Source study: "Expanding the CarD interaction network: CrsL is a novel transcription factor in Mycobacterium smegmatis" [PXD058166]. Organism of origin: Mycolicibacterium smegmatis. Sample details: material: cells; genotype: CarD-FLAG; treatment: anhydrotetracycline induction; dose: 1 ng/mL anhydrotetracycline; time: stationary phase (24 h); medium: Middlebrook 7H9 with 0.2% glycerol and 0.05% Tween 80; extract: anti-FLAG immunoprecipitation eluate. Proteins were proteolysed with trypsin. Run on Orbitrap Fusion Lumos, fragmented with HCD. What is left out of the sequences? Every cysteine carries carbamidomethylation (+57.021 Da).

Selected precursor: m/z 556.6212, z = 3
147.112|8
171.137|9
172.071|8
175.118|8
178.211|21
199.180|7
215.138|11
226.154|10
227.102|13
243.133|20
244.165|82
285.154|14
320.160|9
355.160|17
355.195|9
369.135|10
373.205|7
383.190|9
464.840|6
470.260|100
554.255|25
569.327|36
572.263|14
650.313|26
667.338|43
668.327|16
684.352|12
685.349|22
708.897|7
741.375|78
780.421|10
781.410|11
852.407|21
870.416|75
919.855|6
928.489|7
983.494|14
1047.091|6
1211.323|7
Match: NGLEGTLIEGDVPEPK (99%)
Theoretical neutral mass: 1666.8414 Da
Explained intensity: 81%
Backbone bonds with an ion: 12 of 15
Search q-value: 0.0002
Protein match: RNA polymerase-binding protein RbpA (rbpA, A0QZ11)
Neutral mass: 1666.842 Da
Order not fixed by the main ion series: N1-G2, E4-T6
Explained peaks:
470.260 y4
244.165 y2
741.375 y7
870.416 y8
667.338 b7-H2O
569.327 y5
554.255 b6-H2O
685.349 b7
852.407 y8-H2O
243.133 internal LE
668.327 b7-NH3
983.494 y9
285.154 b3
572.263 b6
227.102 internal PE
684.352 y6
215.138 internal TL
781.410 b8-NH3
780.421 b8-H2O
226.154 y2-H2O
355.195 y3-H2O
147.112 y1
172.071 b2
373.205 y3